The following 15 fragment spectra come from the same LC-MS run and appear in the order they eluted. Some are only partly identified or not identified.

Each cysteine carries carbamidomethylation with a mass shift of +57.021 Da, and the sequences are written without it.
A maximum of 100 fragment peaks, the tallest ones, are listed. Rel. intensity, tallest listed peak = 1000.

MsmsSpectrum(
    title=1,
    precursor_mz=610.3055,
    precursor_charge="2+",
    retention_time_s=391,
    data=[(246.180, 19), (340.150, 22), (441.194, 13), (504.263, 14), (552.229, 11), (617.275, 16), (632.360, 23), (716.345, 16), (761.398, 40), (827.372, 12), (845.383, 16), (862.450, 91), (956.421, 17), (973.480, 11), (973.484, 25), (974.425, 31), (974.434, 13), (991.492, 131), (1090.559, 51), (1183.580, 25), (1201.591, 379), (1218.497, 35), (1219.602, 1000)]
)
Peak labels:
- y2+ +VK, 246.180
- y4+ +EE, 504.263
- y5+ +K, 632.360
- y6+ +E, 761.398
- y7+ +T, 862.450
- y8+ +E, 991.492
- y9+ +V, 1090.559
- b6+, 716.345
- b7+ +E, 845.383
- b8+ +E, 974.434
- y8-H2O+, 973.484
- b3-H2O+, 340.150
- b4-H2O+, 441.194
- b7-H2O+, 827.372
- b8-H2O+, 956.421
- prec+, 1219.602
Peptide: EVETEKEEVK
Reliability: firm
Chemical formula: C51H86N12O22; Backbone bonds with an ion: 8 of 9; Neutral mass: 1218.596 Da

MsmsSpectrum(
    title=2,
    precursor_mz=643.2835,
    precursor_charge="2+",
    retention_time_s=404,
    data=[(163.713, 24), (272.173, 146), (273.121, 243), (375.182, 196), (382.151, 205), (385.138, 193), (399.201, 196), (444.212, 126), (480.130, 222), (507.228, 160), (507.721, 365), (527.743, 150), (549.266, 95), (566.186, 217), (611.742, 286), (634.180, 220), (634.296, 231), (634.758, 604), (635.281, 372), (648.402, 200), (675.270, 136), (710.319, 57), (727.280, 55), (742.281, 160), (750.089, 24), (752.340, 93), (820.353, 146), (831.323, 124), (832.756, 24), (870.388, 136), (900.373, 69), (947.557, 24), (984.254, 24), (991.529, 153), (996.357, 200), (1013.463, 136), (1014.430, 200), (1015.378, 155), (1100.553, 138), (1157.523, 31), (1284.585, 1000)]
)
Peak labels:
- y2+ +PR, 272.173
- y9+, 1013.463
- y9++, 507.228
- y11+ +GS, 1157.523
- b3+ +QGS, 273.121
- b10+, 1014.430
- b10++, 507.721
- b10-H2O+, 996.357
- prec-H2O++, 634.296
- prec-NH3++, 634.758
Peptide: QGSPSSSMHDPR
Reliability: good
Chemical formula: C50H80N18O20S; Backbone bonds with an ion: 3 of 11; Neutral mass: 1284.552 Da

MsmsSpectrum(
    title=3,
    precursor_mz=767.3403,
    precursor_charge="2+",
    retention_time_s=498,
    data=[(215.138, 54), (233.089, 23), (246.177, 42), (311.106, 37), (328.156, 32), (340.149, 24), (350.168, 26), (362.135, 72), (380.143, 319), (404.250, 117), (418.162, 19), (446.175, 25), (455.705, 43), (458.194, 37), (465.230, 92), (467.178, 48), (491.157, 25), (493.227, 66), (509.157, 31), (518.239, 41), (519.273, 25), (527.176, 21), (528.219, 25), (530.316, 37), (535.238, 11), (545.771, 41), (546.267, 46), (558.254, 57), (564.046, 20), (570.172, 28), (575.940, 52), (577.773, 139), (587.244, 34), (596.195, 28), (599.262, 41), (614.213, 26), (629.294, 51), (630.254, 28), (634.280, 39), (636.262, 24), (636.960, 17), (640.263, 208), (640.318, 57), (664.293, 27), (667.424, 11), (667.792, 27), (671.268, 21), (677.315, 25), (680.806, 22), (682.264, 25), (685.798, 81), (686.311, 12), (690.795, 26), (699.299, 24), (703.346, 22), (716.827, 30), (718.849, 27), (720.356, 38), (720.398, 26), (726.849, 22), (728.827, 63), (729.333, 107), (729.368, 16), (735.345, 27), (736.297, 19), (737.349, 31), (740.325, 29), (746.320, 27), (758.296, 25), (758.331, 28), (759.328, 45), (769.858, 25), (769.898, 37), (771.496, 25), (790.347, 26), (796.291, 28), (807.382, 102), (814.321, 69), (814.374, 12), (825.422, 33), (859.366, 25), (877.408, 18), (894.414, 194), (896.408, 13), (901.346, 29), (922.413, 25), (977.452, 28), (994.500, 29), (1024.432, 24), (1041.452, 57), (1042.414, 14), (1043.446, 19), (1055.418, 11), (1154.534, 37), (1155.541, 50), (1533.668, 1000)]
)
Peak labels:
- y2+ +VK, 246.177
- y4+ +GT, 404.250
- y5+ +D, 519.273
- y7+ +SN, 720.356
- y8+ +S, 807.382
- y9+ +S, 894.414
- y10+ +M[Oxidation], 1041.452
- y11+ +I, 1154.534
- y11++, 577.773
- y13++ +SE, 685.798
- b3+ +YSE, 380.143
- b4+ +I, 493.227
- b5+ +M[Oxidation], 640.263
- b7+ +SS, 814.321
- b8+ +S, 901.346
- y8-NH3+, 790.347
- y10-CH4SO+, 977.452
- y10-NH3+, 1024.432
- y11-CH4SO++, 545.771
- b2-H2O+, 233.089
- b3-H2O+, 362.135
- a4+, 465.230
- prec-CH4SO++, 735.345
- prec-H2O++, 758.331
- prec+, 1533.668
- y11-CH4SO++ M+1, 546.267
- y13++ M+1, 686.311
- y11+ M+1, 1155.541
Peptide: YSEIM[Oxidation]SSSNDGTVK
Reliability: firm
Chemical formula: C62H100N16O27S; Backbone bonds with an ion: 10 of 13; Neutral mass: 1532.666 Da

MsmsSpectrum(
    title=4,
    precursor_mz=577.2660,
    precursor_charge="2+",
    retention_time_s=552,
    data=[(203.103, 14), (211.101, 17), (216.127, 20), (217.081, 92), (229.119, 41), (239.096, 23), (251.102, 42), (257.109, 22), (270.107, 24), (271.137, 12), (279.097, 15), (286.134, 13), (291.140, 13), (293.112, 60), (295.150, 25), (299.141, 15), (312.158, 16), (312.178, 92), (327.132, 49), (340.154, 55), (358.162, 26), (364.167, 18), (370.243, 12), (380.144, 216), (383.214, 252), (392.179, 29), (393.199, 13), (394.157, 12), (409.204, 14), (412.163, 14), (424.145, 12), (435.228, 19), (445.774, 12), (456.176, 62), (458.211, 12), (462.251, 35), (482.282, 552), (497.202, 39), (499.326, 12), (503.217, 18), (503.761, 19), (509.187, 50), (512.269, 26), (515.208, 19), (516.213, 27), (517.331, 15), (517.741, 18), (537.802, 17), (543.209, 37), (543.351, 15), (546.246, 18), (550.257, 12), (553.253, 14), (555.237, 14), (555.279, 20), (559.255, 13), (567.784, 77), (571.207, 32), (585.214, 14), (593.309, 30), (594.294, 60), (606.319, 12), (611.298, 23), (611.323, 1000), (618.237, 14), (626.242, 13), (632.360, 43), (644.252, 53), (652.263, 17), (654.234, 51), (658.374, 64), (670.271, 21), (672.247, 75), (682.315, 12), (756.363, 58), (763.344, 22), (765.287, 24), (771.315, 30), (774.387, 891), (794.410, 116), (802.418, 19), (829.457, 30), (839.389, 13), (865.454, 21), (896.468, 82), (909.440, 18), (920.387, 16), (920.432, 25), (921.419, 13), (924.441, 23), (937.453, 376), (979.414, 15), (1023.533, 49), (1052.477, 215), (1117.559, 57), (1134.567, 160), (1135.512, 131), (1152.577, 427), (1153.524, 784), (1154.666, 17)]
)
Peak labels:
- y2+ +HR, 312.178
- y3+ +A, 383.214
- y4+ +V, 482.282
- y5+ +E, 611.323
- y6+ +Y, 774.387
- y7+ +Y, 937.453
- y8+ +D, 1052.477
- b2+ +TD, 217.081
- b3+ +Y, 380.144
- b4+ +Y, 543.209
- b5+ +E, 672.247
- b6+ +V, 771.315
- b8+ +AH, 979.414
- y2-NH3+, 295.150
- y5-H2O+, 593.309
- y5-NH3+, 594.294
- y7-NH3+, 920.432
- y8-H2O++, 517.741
- b5-H2O+, 654.234
- a4+, 515.208
- a5+, 644.252
- prec+, 1153.524
- EV internal, 229.119
- DY-CO internal, 251.102
- DY internal, 279.097
- YE internal, 293.112
- YY-CO internal, 299.141
- YY internal, 327.132
- YEV internal, 392.179
- YYE internal, 456.176
- YYEV internal, 555.237
- DYYE internal, 571.207
Peptide: TDYYEVAHR
Reliability: firm
Chemical formula: C51H72N14O17; Backbone bonds with an ion: 8 of 8; Neutral mass: 1152.517 Da

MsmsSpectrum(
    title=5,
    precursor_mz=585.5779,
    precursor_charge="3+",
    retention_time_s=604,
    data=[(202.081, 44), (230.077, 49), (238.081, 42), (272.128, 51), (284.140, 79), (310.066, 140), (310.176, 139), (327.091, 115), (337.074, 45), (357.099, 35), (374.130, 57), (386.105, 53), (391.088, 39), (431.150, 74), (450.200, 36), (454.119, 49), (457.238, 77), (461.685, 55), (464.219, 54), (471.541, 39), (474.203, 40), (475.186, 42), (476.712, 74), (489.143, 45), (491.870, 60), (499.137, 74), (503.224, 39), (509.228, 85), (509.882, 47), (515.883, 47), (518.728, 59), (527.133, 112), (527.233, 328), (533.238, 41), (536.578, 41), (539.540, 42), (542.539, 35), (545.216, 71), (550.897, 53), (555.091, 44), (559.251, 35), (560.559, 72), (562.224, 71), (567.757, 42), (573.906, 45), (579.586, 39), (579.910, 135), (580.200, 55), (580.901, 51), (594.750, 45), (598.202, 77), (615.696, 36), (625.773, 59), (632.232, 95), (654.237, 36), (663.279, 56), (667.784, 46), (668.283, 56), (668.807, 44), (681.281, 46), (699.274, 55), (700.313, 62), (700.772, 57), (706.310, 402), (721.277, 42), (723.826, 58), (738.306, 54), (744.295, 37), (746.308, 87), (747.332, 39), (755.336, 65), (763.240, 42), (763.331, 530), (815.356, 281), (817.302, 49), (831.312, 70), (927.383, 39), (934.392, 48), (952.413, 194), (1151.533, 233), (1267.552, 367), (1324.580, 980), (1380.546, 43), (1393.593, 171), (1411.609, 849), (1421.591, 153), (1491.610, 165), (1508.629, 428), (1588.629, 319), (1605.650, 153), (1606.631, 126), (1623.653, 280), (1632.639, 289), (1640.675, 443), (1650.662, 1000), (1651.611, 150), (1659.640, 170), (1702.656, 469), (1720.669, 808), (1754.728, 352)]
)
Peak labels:
- y2+ +YK, 310.176
- y3+ +F, 457.238
- y6+ +DNE, 815.356
- y7+ +H, 952.413
- y7++, 476.712
- y8++ +T, 527.233
- y10+ +DV, 1267.552
- y11+ +G, 1324.580
- y12+ +S, 1411.609
- y12++, 706.310
- y13++ +N, 763.331
- y13+++, 509.228
- y14+ +D, 1640.675
- b2+ +ND, 230.077
- b4+ +NS, 431.150
- y7-H2O+, 934.392
- y8-NH3++, 518.728
- y9-H2O++, 567.757
- y10-NH3++, 625.773
- y12-H2O+, 1393.593
- y13-NH3+, 1508.629
- y14-NH3+, 1623.653
- b3-NH3+, 327.091
- b9-H2O++, 461.685
- a2+, 202.081
- prec-NH3+++, 579.910
- prec+, 1754.728
- GDV internal, 272.128
- DNSG internal, 374.130
Peptide: NDNSGDVTHDNEFYK
Reliability: firm
Chemical formula: C73H103N21O30; Backbone bonds with an ion: 10 of 14; Neutral mass: 1753.712 Da

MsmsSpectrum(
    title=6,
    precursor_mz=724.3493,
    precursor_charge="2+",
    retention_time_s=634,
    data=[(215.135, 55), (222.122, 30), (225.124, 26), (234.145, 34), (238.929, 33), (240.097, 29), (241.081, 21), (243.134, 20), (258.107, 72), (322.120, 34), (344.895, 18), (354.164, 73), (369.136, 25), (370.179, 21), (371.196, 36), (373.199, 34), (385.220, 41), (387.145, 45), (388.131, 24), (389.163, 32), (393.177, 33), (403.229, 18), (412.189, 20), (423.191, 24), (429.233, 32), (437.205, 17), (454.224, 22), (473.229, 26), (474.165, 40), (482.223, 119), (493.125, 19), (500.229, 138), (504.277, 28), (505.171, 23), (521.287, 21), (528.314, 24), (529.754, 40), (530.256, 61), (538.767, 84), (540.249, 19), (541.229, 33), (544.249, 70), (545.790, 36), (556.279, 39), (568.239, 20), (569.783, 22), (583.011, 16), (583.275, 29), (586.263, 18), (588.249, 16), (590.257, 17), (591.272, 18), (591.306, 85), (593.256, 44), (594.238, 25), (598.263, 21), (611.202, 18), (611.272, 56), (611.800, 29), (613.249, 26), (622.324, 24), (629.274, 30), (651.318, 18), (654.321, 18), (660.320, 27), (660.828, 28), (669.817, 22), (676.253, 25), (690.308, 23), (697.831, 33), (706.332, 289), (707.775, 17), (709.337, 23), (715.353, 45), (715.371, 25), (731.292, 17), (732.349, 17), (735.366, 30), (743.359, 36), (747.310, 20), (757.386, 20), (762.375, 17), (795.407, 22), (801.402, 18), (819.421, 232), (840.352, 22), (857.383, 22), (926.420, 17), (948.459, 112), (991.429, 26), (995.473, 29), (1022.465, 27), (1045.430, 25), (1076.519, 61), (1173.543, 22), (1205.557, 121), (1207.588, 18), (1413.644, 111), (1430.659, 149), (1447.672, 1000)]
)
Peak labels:
- y3+ +QQK, 403.229
- y4+ +T, 504.277
- y5+ +S, 591.306
- y6+ +D, 706.332
- y7+ +L, 819.421
- y8+ +E, 948.459
- y9+ +Q, 1076.519
- y9++, 538.767
- y10+ +E, 1205.557
- b2+ +EL, 243.134
- b4+ +EQ, 500.229
- b5+ +E, 629.274
- b7+ +LD, 857.383
- y3-H2O+, 385.220
- y7-H2O+, 801.402
- y9-H2O++, 529.754
- y9-NH3++, 530.256
- y11-NH3++, 651.318
- b2-H2O+, 225.124
- b3-H2O+, 354.164
- b4-H2O+, 482.223
- b5-H2O+, 611.272
- b7-NH3+, 840.352
- b8-H2O+, 926.420
- a2+, 215.135
- prec-H2O++, 715.353
- prec+, 1447.672
- EQE-H2O internal, 369.136
- LEQ internal, 371.196
- EQE internal, 387.145
Peptide: ELEQELDSTQQK
Reliability: firm
Chemical formula: C59H98N16O26; Backbone bonds with an ion: 8 of 11; Neutral mass: 1446.684 Da

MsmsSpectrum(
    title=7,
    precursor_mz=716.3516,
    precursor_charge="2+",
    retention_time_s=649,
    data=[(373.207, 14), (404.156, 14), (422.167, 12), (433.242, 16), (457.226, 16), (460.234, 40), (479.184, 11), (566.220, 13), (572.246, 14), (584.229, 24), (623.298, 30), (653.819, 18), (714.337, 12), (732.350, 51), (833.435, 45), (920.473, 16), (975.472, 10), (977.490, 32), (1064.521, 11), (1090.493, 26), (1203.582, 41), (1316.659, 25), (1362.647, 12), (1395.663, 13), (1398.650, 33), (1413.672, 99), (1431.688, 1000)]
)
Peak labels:
- y4+, 433.242
- y7+ +PSD, 732.350
- y9+ +DK, 975.472
- y10+ +D, 1090.493
- y11+ +L, 1203.582
- y12+ +L, 1316.659
- b4+, 457.226
- b5+ +D, 572.246
- y7-H2O+, 714.337
- prec+, 1431.688
Peptide: DLLDDKPSDGTQK
Reliability: good
Chemical formula: C59H98N16O25; Backbone bonds with an ion: 7 of 12; Neutral mass: 1430.689 Da

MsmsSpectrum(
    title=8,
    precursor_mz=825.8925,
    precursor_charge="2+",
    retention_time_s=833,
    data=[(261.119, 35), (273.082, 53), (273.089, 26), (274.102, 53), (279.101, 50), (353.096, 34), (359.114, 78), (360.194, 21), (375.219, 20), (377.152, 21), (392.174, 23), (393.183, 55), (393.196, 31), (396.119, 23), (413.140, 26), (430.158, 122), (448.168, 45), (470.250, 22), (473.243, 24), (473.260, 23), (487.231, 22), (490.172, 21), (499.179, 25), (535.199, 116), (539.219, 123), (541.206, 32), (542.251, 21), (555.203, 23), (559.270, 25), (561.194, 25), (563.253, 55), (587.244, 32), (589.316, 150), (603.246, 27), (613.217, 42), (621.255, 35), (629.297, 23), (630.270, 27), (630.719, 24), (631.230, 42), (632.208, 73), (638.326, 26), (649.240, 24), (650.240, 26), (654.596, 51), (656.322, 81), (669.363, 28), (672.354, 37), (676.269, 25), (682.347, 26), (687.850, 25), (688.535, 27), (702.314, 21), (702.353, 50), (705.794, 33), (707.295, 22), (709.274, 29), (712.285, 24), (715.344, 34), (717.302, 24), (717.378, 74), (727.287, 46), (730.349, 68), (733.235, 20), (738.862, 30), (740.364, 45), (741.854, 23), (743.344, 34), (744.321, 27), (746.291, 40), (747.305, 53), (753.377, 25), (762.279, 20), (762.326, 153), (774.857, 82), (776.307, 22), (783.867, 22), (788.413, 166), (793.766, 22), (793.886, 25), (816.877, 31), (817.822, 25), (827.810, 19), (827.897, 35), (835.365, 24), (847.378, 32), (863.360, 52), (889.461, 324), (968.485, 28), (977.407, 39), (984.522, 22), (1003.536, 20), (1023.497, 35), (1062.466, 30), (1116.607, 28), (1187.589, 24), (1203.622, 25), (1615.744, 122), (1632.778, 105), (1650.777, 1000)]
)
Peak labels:
- y3+ +LDK, 375.219
- y5+ +DV, 589.316
- y6+ +Q, 717.378
- y7+ +A, 788.413
- y8+ +T, 889.461
- y11+ +SNI, 1203.622
- y14++ +DSA, 738.862
- b5+, 448.168
- b6+ +S, 535.199
- b7+ +N, 649.240
- b8+ +I, 762.326
- b11+ +TAQ, 1062.466
- y9-H2O+, 984.522
- y14-NH3++, 730.349
- b4-H2O+, 359.114
- b5-H2O+, 430.158
- b7-H2O+, 631.230
- b7-NH3+, 632.208
- b8-H2O+, 744.321
- a7+, 621.255
- prec-H2O++, 816.877
- prec+, 1650.777
- DSA internal, 274.102
Peptide: SSDSASNITAQDVLDK
Reliability: firm
Chemical formula: C66H111N19O30; Backbone bonds with an ion: 9 of 15; Neutral mass: 1649.770 Da

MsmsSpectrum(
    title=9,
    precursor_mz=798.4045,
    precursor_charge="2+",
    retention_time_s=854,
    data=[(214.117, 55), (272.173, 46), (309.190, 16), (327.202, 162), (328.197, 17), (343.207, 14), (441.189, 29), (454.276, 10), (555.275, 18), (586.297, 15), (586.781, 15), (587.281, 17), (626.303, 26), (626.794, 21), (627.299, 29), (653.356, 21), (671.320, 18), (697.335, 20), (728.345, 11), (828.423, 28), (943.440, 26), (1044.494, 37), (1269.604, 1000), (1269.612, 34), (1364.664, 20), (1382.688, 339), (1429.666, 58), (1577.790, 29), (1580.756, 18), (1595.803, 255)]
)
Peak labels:
- y10+, 1269.604
- y11+ +L, 1382.688
- b3+ +GRL, 327.202
- y10-H2O++, 626.303
- y10-NH3++, 626.794
- y11-H2O+, 1364.664
- prec+, 1595.803
- y10-NH3++ M+1, 627.299
Peptide: GRLEEFHISNTHR
Reliability: tentative
Neutral mass: 1594.794 Da

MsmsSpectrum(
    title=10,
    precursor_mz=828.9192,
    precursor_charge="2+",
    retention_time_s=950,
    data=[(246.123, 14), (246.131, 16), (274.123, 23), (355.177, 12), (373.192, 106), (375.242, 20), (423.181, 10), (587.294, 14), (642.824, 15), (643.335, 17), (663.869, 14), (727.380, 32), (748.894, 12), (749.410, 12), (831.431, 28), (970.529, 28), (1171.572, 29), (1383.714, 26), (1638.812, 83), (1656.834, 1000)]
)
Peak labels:
- y3+ +SIR, 375.242
- y6+ +NHT, 727.380
- y10+, 1171.572
- y11++ +I, 642.824
- y12+ +V, 1383.714
- y13++ +L, 748.894
- b2+ +CL, 274.123
- b3+ +V, 373.192
- b3-H2O+, 355.177
- a2+, 246.131
- prec+, 1656.834
- y11++ M+1, 643.335
Peptide: CLVISDELNHTSIR
Reliability: good
Chemical formula: C69H117N21O24S; Backbone bonds with an ion: 6 of 13; Neutral mass: 1655.824 Da

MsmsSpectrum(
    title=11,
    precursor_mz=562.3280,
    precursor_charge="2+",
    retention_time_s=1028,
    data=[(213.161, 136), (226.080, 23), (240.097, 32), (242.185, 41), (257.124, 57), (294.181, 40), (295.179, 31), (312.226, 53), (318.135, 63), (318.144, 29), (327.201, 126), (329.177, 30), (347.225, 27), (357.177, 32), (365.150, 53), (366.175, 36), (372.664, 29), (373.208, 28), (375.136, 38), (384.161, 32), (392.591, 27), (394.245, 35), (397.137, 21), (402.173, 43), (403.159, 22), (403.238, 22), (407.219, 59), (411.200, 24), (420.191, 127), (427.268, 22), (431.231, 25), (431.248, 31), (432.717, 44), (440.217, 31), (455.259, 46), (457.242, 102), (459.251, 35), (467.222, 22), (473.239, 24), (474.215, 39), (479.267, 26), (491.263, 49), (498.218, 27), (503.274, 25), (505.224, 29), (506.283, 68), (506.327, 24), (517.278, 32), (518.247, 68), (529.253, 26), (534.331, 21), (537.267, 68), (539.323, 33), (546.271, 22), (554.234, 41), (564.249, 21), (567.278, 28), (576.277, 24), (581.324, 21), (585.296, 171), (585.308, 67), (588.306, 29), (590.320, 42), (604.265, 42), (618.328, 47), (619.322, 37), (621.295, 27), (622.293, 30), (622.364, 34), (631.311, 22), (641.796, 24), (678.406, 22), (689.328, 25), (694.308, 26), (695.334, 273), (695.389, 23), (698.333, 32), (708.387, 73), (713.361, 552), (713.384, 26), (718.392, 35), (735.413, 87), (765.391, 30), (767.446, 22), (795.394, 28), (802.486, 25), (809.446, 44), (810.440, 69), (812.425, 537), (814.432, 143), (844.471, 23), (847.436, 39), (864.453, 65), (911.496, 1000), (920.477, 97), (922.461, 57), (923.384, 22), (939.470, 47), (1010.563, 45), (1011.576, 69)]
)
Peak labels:
- y2+ +FK, 294.181
- y3+ +Y, 457.242
- y4+ +Q, 585.308
- y5+ +Q, 713.361
- y5++, 357.177
- y6+ +V, 812.425
- y7+ +V, 911.496
- y8+ +V, 1010.563
- b2+ +IV, 213.161
- b3+ +V, 312.226
- y3-NH3+, 440.217
- y6-NH3+, 795.394
- QQ internal, 257.124
- VVQ internal, 327.201
- QQY internal, 420.191
- VVQQ internal, 455.259
Peptide: IVVVQQYFK
Reliability: firm
Chemical formula: C55H86N12O13; Backbone bonds with an ion: 7 of 8; Neutral mass: 1122.641 Da

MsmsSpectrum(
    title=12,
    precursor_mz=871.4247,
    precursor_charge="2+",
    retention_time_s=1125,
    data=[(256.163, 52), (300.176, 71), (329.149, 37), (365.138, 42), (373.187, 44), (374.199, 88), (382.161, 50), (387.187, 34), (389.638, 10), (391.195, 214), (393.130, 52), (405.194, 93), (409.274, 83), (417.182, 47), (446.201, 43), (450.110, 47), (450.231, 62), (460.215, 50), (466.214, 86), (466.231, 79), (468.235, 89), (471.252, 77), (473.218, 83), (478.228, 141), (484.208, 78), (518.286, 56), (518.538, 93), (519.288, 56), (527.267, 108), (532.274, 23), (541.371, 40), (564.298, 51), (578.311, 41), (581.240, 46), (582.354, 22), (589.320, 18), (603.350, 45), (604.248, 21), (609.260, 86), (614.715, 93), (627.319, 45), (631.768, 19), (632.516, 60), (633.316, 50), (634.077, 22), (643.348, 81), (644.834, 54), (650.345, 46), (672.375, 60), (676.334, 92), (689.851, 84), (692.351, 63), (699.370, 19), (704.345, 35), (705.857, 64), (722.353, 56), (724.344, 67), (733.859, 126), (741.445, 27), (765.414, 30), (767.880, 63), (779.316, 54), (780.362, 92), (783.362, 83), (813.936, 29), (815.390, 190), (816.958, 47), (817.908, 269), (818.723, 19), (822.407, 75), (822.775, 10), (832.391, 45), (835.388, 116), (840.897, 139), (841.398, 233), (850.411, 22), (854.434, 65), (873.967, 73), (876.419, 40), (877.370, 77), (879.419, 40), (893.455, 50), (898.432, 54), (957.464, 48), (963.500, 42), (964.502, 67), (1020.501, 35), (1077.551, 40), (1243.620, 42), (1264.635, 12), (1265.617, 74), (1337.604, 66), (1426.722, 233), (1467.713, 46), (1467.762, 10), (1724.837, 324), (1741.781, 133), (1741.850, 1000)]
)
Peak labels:
- y3+ +EEK, 405.194
- y4+ +L, 518.286
- y8+, 1020.501
- y10+ +PF, 1264.635
- y11++ +S, 676.334
- b3+ +IYN, 391.195
- b4+ +S, 478.228
- b6+ +PF, 722.353
- b7+ +Q, 850.411
- b8+ +L, 963.500
- b9+ +N, 1077.551
- y3-H2O+, 387.187
- y12-H2O++, 724.344
- b3-H2O+, 373.187
- b4-H2O+, 460.215
- b6-H2O+, 704.345
- b7-H2O+, 832.391
- a4+, 450.231
- a7+, 822.407
- prec+, 1741.850
Peptide: IYNSPFQLNM[Oxidation]LEEK
Reliability: good
Chemical formula: C78H120N18O25S; Backbone bonds with an ion: 8 of 13; Neutral mass: 1740.835 Da

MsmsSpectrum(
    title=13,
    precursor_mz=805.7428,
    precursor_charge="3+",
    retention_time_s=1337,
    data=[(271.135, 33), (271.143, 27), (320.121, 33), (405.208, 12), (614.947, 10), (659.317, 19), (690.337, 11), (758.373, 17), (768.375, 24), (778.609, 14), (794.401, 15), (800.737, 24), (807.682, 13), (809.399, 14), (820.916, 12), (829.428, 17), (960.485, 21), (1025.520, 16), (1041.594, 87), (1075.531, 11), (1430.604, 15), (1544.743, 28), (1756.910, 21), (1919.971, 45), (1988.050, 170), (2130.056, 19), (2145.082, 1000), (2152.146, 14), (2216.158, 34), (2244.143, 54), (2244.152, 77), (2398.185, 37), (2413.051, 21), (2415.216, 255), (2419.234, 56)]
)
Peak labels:
- y3+ +EEK, 405.208
- y6+ +LYS, 768.375
- y13+, 1544.743
- y14++ +I, 829.428
- y15+ +V, 1756.910
- y16+ +Y, 1919.971
- y16++, 960.485
- y18+ +PQ, 2145.082
- y19+ +V, 2244.152
- b3+ +GNV, 271.143
- b6+ +PQY, 659.317
- b7+ +V, 758.373
- y14-NH3++, 820.916
- prec+, 2415.216
Peptide: GNVPQYVIDNSPLLHLYSEEK
Reliability: good
Chemical formula: C109H167N27O35; Backbone bonds with an ion: 8 of 20; Neutral mass: 2414.207 Da

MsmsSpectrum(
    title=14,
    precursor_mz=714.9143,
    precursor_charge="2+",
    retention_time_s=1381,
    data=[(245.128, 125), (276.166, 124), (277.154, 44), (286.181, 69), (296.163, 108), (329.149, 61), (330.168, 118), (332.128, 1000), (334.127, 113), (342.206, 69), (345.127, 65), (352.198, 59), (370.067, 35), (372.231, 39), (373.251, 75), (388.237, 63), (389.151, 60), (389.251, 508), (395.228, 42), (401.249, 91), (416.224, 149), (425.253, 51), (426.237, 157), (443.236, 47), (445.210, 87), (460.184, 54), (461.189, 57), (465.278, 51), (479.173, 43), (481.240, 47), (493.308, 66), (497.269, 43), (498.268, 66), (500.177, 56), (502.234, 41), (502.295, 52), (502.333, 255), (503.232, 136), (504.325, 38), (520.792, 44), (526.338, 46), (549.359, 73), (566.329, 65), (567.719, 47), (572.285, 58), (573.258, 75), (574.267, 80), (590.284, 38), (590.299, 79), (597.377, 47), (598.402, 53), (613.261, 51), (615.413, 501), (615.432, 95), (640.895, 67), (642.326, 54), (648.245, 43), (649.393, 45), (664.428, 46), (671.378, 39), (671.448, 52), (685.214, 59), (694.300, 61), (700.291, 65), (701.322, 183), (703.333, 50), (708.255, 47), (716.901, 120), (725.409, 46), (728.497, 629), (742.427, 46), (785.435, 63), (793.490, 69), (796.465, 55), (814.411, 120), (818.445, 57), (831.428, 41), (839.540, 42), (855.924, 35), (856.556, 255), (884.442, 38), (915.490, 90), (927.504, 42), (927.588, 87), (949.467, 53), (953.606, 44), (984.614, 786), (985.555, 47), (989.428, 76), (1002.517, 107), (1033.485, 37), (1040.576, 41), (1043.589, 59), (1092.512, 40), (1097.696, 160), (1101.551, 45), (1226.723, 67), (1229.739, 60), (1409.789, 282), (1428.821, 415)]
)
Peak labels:
- y2+ +TR, 276.166
- y3+ +L, 389.251
- y4+ +I, 502.333
- y5+ +I, 615.413
- y6+ +L, 728.497
- y7+ +Q, 856.556
- y8+ +A, 927.588
- y9+ +G, 984.614
- y10+ +L, 1097.696
- y10++, 549.359
- y11+ +E, 1226.723
- y12++ +A, 649.393
- b3+ +MAE, 332.128
- b4+ +L, 445.210
- b5+ +G, 502.234
- b6+ +A, 573.258
- b7+ +Q, 701.322
- b8+ +L, 814.411
- b9+ +I, 927.504
- b10+ +I, 1040.576
- y3-NH3+, 372.231
- y5-NH3+, 598.402
- y7-NH3+, 839.540
- y12-NH3++, 640.895
- prec+, 1428.821
Peptide: MAELGAQLIILTR
Reliability: firm
Chemical formula: C63H113N17O18S; Backbone bonds with an ion: 11 of 12; Neutral mass: 1427.814 Da

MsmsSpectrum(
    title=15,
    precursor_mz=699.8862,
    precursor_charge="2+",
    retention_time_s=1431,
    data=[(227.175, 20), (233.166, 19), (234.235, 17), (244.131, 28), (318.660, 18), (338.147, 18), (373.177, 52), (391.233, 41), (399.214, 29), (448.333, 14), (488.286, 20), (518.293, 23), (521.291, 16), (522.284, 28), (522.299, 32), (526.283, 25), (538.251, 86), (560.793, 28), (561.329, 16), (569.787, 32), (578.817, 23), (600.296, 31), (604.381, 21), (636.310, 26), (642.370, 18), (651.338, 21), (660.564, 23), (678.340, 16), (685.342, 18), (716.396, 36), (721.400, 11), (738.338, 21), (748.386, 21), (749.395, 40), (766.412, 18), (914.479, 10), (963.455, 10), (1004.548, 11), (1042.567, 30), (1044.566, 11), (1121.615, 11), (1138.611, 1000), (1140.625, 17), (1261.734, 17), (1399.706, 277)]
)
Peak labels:
- y9+, 1138.611
- b4+, 538.251
- b5+ +L, 651.338
- y9-NH3+, 1121.615
- y9-H2O++, 560.793
- a2+, 233.166
Peptide: LFNYLYPLDIK
Reliability: good
Chemical formula: C70H103N13O17; Backbone bonds with an ion: 3 of 10; Neutral mass: 1397.758 Da

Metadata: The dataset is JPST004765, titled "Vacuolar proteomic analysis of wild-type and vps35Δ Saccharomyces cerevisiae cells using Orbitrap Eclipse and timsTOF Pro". The biological material was derived from Saccharomyces cerevisiae. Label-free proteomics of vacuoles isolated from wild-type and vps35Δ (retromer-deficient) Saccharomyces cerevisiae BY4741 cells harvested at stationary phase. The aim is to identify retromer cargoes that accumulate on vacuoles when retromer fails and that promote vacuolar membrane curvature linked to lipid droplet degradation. The sample: strain: BY4741; material: isolated vacuoles; genotype: vps35 deletion; time: stationary phase. Proteolysis was carried out with trypsin.